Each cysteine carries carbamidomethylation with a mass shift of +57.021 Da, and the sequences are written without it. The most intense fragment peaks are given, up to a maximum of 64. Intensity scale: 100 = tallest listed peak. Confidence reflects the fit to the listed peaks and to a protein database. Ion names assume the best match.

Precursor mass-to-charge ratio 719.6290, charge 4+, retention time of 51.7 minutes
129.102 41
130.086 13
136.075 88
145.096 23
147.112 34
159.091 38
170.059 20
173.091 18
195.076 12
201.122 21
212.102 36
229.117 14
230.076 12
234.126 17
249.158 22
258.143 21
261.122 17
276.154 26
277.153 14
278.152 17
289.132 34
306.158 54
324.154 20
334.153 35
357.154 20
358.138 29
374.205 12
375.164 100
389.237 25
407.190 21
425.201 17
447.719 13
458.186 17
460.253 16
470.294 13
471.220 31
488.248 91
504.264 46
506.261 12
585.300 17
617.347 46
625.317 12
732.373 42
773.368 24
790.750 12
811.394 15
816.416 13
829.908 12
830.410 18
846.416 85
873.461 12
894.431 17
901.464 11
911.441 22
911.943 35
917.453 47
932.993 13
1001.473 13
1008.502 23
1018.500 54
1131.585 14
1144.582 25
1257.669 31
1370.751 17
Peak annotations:
y1	147.112
y2	276.154
y3	389.237
y4	504.264
y5	617.347
y6	732.373
y7	846.416
y8	917.453
y9	1018.500
y10	1131.585
y16^2	932.993
b2	212.102
b3	375.164
b4	488.248
b5	585.300
b7	811.394
b14^2	816.416
y1-H2O	129.102
y1-NH3	130.086
y2-H2O	258.143
y9-NH3	1001.473
y15-H2O^2	873.461
b2-NH3	195.076
b3-H2O	357.154
b3-NH3	358.138
b4-NH3	471.220
b8-H2O	894.431
a4	460.253
internal TA-CO	145.096
internal TA	173.091
internal TV	201.122
internal DI	229.117
internal ND	230.076
internal YL-CO	249.158
internal PY	261.122
internal YL	277.153
internal PPE	324.154
internal PYL	374.205
internal PPET	425.201
internal NDID	458.186
internal LKDI	470.294
internal PPETVT	625.317
Imm-Y	136.075
Candidate sequences:
1) NPYLPPETVTYLKDILTANDIDIEK - very strong
PTMs: none
Elemental formula: C131H207N29O43
Calculated monoisotopic mass: 2874.4903 Da
Precursor mass error: -1.2 ppm
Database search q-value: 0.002
Protein: Apolipoprotein D (APOD, A0A9L0SZP4)
Position in protein: 250-274
Precursor neutral mass: 2874.487 Da
Residues whose order the peaks leave open: N1-P2, P6-E7, T8-V9, T10-D14

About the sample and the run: Organism: Equus caballus. Sample conditions: material: pregnant mare serum gonadotropin product; product: company B. Protease for the digest: trypsin. Instrument of acquisition: Q Exactive.